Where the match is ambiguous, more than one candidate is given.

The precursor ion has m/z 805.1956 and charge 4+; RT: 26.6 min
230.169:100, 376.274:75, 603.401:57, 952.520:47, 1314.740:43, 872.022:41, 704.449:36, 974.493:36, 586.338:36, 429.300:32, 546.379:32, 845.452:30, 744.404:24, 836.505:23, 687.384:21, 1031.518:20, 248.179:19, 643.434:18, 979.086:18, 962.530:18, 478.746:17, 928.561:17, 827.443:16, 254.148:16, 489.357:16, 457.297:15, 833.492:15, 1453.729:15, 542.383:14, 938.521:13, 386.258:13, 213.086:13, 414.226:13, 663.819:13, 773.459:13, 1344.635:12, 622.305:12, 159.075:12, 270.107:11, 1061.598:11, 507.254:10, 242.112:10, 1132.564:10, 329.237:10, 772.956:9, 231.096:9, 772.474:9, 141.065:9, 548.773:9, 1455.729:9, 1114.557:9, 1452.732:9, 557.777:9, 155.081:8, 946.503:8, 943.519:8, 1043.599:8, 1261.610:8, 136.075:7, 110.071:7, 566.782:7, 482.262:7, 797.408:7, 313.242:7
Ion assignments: 376.274 [y1]; 489.357 [y2]; 546.379 [y3]; 603.401 [y4]; 704.449 [y5]; 833.492 [y6]; 962.530 [y7]; 1061.598 [y8]; 1314.740 [y11]; 836.505 [y12++]; 872.022 [y13++]; 928.561 [y14++]; 979.086 [y15++]; 1043.599 [y16++]; 329.237 [b1]; 386.258 [b2]; 457.297 [b3]; 586.338 [b4]; 687.384 [b5]; 744.404 [b6]; 845.452 [b7]; 974.493 [b8]; 1031.518 [b9]; 1132.564 [b10]; 1261.610 [b11]; 952.520 [b15++]; 827.443 [b7-H2O]; 1114.557 [b10-H2O]; 1344.635 [b12-H2O]; 943.519 [b15-H2O++]; 429.300 [a3]; 946.503 [a8]; 141.065 [TG-H2O internal]; 155.081 [PG internal]; 159.075 [TG internal]; 213.086 [ET-H2O internal]; 231.096 [ET internal]; 254.148 [PGV internal]; 482.262 [PGVVE internal]; 542.383 [IAK[TMT6plex] internal]; 643.434 [TIAK[TMT6plex] internal]; 230.169 [whole tag]
Assignment: [TMT6plex]-VGAETGTEGTETIAK[TMT6plex]PGVVEETGGIK[TMT6plex]
Probability correct: 99%
Modified residues: a TMT 6/10/11-plex tag on the N-terminus, a TMT 6/10/11-plex tag on K15 and a TMT 6/10/11-plex tag on K26
Formula: C131[13C]12H240N31[15N]3O48
Monoisotopic mass: 3216.7698 Da
Precursor mass error: -5.1 ppm
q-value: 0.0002
Stretches of unproven order: P16-V18

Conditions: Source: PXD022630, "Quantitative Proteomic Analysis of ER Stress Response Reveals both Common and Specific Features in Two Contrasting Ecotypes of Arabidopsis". Sample: Arabidopsis thaliana. Recorded for this sample: material: whole seedlings. Digestion: trypsin. Note that the data were acquired on Q Exactive with HCD fragmentation.